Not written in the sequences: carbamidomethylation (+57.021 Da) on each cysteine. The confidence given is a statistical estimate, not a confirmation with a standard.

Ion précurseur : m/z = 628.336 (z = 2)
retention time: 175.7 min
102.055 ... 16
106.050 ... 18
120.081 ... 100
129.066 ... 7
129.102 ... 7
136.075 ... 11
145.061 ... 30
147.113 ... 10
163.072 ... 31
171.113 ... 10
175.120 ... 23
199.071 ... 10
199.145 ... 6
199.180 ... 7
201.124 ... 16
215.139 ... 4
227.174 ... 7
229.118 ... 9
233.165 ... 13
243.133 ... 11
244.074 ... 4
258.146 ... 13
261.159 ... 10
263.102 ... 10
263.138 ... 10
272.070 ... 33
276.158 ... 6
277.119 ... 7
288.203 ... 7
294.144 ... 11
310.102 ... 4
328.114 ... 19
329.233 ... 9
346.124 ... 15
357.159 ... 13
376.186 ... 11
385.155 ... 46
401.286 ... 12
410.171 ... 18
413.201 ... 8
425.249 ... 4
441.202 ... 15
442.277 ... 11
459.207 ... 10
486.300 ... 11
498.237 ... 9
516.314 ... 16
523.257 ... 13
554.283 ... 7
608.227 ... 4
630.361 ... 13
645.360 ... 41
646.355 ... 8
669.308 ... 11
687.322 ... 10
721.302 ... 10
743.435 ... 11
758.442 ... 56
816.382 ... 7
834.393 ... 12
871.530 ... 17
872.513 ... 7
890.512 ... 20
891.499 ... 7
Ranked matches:
* [Gln->pyro-Glu]-QCLLLEDLIR (very likely, 90%)
Mods: cyclisation to pyroglutamate on the N-terminus; Formula: C55H94N14O17S; Theoretical neutral mass: 1254.6642 Da; Cleavages seen: 8 of 9; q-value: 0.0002; Measured neutral mass: 1254.657 Da
Peak assignments: 758.442 y6, 385.155 b3, 645.360 y5, 272.070 b2, 175.120 y1, 871.530 y7, 516.314 y4, 102.055 imm. E, 357.159 a3, 401.286 y3, 498.237 b4, 288.203 y2, 244.074 a2

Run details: The digest was prepared with trypsin. Acquisition details: instrument Q Exactive, fragmentation HCD.